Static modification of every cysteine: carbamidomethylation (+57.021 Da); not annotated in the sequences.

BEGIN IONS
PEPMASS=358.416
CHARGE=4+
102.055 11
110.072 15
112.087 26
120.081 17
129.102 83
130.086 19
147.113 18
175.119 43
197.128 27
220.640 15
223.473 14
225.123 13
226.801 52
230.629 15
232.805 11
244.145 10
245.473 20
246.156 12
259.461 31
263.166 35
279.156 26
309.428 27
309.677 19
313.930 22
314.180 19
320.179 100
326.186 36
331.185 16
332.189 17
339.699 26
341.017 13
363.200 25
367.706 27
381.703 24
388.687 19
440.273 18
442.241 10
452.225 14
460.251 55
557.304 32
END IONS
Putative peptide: unidentified

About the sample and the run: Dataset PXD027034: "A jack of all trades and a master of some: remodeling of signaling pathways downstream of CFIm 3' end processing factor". Organism(s): Homo sapiens. The sample: material: cultured cells (cell line). Acquired on Q Exactive HF.